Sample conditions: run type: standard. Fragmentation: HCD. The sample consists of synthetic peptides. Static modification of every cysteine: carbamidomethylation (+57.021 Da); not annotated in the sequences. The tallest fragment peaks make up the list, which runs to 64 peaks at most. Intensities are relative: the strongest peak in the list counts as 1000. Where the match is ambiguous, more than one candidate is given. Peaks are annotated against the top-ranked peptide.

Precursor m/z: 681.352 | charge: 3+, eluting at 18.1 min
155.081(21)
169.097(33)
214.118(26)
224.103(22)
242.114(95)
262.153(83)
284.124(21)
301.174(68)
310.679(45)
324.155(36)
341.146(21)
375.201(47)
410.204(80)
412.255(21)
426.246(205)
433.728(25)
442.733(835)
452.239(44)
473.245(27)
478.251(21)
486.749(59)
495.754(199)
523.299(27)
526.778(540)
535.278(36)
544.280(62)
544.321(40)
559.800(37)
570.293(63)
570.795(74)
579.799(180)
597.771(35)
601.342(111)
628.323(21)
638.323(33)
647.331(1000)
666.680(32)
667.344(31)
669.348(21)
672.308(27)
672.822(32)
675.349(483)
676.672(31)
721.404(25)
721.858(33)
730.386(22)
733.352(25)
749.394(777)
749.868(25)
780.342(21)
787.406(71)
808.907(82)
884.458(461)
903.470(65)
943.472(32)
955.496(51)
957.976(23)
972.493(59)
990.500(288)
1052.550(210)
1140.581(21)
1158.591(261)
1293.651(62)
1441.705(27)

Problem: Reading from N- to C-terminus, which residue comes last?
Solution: It is lysine (K).

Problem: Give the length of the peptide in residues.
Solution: Its length is 21 residues.

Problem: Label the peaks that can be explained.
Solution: y(5) (544.321), y(6) (601.342), y(6)^2 (301.174), y(7) (730.386), y(8) (787.406), y(9) (884.458), y(9)^2 (442.733), y(10) (955.496), y(10)^2 (478.251), y(11) (1052.550), y(11)^2 (526.778), y(12)^2 (570.293), y(14) (1293.651), y(14)^2 (647.331), y(17)^2 (808.907), y(20)^2 (943.472), b(4) (426.246), b(5) (523.299), b(5)^2 (262.153), b(6)^2 (310.679), b(7) (749.394), b(7)^2 (375.201), b(9) (903.470), b(9)^2 (452.239), b(10) (990.500), b(10)^2 (495.754), b(11)^2 (544.280), b(12) (1158.591), b(12)^2 (579.799), b(13)^2 (628.323), b(15) (1441.705), b(16)^2 (749.868), y(9)-18^2 (433.728), y(14)-18^2 (638.323), b(10)-18 (972.493), b(10)-18^2 (486.749), b(11)-18^2 (535.278), b(12)-18 (1140.581), b(12)-18^2 (570.795), a(7) (721.404), parent-18^3 (675.349), internal-PG (155.081), internal-PA (169.097), internal-PGS-18 (224.103), internal-PGS (242.114), internal-EPG (284.124), internal-PPE (324.155), internal-PGEG (341.146), internal-PGSPA (410.204)

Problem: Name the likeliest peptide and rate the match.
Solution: RTPAPPEPGSPAPGEGPSGRK
Confidence: secure, 99%

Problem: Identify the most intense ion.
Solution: m/z 647.331 = y(14)^2; the last 14 residues (PGSPAPGEGPSGRK), charge 2+.

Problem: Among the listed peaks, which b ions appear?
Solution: b4, b5, b6, b7, b9, b10, b11, b12, b13, b15 and b16.

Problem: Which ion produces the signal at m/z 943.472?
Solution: m/z 943.472: y(20)^2, the last 20 residues (TPAPPEPGSPAPGEGPSGRK), charge 2+.

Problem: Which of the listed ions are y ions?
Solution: y5, y6, y7, y8, y9, y10, y11, y12, y14, y17 and y20.